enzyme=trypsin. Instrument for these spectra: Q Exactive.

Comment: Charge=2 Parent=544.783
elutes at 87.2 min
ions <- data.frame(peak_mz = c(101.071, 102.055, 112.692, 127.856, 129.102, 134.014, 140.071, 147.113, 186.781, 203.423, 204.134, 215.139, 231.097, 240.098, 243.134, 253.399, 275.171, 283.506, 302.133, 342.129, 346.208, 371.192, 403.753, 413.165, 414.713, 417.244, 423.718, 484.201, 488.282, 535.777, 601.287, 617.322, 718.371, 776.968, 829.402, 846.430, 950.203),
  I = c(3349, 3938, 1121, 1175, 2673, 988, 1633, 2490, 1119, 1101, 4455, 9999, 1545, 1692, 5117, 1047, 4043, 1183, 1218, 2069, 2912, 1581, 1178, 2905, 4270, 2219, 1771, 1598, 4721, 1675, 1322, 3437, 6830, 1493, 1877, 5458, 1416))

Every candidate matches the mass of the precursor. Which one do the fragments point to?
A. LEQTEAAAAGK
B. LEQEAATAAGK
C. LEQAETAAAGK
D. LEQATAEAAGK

Answer: A

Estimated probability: 0.99
Annotation: 147.113 -> y1; 204.134 -> y2; 275.171 -> y3; 346.208 -> y4; 417.244 -> y5; 488.282 -> y6; 617.322 -> y7; 718.371 -> y8; 846.430 -> y9; 423.718 -> y9++; 243.134 -> b2; 371.192 -> b3; 601.287 -> b5; 129.102 -> y1-H2O; 829.402 -> y9-NH3; 414.713 -> y9-H2O++; 215.139 -> a2; 535.777 -> prec-H2O++; 231.097 -> TE internal; 302.133 -> TEA internal; 101.071 -> imm Q; 102.055 -> imm E